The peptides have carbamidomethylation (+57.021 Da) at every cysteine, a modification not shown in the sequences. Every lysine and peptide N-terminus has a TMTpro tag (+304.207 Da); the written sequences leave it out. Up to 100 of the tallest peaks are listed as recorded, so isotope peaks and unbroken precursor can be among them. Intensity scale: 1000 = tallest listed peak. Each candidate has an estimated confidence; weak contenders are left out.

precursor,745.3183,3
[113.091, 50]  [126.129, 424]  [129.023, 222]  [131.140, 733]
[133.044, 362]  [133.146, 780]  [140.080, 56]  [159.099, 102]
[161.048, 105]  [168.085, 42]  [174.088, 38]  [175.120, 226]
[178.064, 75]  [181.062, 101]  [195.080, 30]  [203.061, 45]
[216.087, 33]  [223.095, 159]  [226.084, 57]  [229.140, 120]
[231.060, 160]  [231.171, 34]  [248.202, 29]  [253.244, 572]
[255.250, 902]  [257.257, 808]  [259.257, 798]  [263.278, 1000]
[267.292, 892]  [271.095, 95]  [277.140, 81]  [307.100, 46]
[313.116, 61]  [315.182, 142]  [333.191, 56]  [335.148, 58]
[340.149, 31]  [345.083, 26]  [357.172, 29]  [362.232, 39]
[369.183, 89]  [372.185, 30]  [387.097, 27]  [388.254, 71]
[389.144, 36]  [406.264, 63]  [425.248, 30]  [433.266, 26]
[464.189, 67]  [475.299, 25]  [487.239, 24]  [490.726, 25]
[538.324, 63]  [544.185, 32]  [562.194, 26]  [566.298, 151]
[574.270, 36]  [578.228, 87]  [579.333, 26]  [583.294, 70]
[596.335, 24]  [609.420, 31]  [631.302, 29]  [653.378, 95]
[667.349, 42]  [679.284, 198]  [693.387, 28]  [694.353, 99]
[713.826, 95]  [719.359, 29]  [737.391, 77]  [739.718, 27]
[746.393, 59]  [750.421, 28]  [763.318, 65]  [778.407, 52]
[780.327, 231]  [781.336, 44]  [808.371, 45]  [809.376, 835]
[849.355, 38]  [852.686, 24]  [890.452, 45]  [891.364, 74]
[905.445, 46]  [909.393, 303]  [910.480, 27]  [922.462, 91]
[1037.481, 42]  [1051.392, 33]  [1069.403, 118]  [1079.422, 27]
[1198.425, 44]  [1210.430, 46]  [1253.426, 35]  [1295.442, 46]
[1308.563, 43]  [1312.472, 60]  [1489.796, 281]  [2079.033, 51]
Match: TCQDINECETTNECR - confident
Modified residues: only the fixed ones; Elemental formula: C79[13C]7H141N25[15N]2O36S3; Monoisotopic mass: 2232.9370 Da; Error: -1.8 ppm; Backbone bonds with an ion: 13 of 14; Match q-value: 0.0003; Neutral mass: 2232.933 Da; Order taken from the database: C8-E9
Ion assignments:
126.13: reporter
131.14: reporter
133.04: imm(C(cam))
133.15: reporter
175.12: y1
335.15: y2
340.15: y5++
406.26: b1
464.19: y3
566.30: b2
578.23: y4
679.28: y5
694.35: b3
763.32: y6-NH3
780.33: y6
781.34: y6 isotope
809.38: b4
891.36: y7-H2O
905.45: b5-NH3
922.46: b5
1051.39: y8-H2O
1069.40: y8
1198.43: y9
1295.44: y10-NH3
1308.56: b8-NH3
1312.47: y10

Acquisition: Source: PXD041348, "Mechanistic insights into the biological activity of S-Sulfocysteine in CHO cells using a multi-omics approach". This sample is of Cricetulus griseus origin. Conditions of this sample: run type: fraction series; strain: CHO-K1 GS; material: cells; extract: tryptic peptides, high pH reversed-phase fraction; fraction: fraction 1. The peptides come from proteins digested with trypsin. Tandem mass spectra were obtained on timsTOF Pro.